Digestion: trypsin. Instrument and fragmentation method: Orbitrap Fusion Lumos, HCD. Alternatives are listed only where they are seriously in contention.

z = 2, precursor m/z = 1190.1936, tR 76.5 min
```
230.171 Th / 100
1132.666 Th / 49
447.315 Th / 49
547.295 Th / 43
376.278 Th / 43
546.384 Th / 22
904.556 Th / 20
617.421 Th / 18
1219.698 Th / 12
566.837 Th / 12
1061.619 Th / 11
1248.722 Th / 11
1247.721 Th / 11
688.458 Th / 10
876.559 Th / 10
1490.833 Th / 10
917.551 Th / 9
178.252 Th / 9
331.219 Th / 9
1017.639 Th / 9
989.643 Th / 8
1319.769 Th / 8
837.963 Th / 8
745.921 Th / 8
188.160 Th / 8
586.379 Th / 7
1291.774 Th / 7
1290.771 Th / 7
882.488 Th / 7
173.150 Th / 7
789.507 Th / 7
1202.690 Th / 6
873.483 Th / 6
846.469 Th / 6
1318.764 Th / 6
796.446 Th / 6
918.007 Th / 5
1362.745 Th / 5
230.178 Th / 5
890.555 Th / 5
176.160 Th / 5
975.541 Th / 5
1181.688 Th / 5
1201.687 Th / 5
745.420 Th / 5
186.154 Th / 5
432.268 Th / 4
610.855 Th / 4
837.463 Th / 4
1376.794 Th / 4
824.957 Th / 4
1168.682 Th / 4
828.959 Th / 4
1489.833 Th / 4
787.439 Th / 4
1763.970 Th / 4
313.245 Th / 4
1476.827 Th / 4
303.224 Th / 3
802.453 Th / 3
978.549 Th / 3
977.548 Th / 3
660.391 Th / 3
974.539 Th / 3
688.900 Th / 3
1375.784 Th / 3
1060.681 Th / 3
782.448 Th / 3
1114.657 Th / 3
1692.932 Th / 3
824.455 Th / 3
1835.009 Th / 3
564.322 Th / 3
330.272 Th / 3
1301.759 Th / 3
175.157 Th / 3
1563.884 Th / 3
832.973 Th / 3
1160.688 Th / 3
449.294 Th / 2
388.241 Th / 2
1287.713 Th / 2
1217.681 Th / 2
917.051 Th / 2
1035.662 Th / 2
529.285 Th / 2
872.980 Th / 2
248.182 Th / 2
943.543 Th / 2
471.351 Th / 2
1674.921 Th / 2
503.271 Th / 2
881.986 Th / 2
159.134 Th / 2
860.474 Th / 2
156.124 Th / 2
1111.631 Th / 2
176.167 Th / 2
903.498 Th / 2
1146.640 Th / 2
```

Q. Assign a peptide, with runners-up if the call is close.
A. (tmt)-TTDK(tmt)LDSVGNTTAAVAK(tmt) [very strong, 99%]

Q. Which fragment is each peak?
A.
| m/z | ion |
|---|---|
| 376.278 | y1 +K(tmt) |
| 447.315 | y2 +A |
| 546.384 | y3 +V |
| 617.421 | y4 +A |
| 688.458 | y5 +A |
| 789.507 | y6 +T |
| 890.555 | y7 +T |
| 1061.619 | y9 +GN |
| 1160.688 | y10 +V |
| 1247.721 | y11 +S |
| 1362.745 | y12 +D |
| 917.051 | y14++ +K(tmt)L |
| 331.219 | b1 +(tmt)-T |
| 432.268 | b2 +T |
| 547.295 | b3 +D |
| 904.556 | b4 +K(tmt) |
| 1017.639 | b5 +L |
| 1132.666 | b6 +D |
| 1219.698 | b7 +S |
| 1318.764 | b8 +V |
| 1375.784 | b9 +G |
| 1489.833 | b10 +N |
| 745.420 | b10++ |
| 846.469 | b12++ +TT |
| 881.986 | b13++ +A |
| 529.285 | b3-H2O |
| 1114.657 | b6-H2O |
| 1201.687 | b7-H2O |
| 837.463 | b12-H2O++ |
| 872.980 | b13-H2O++ |
| 303.224 | a1 |
| 876.559 | a4 |
| 989.643 | a5 |
| 1290.771 | a8 |
| 1181.688 | prec-NH3++ |
| 471.351 | internal-K(tmt)L |
| 586.379 | internal-DK(tmt)L |
| 230.171 | whole tag |
| 745.921 | b10++ isotope |
| 837.963 | b12-H2O++ isotope |
| 1202.690 | b7-H2O isotope |
| 1248.722 | y11 isotope |
| 1291.774 | a8 isotope |
| 1319.769 | b8 isotope |
| 1376.794 | b9 isotope |

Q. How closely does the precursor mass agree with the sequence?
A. With a calculated m/z of 1190.1885, the error comes to +4.2 ppm.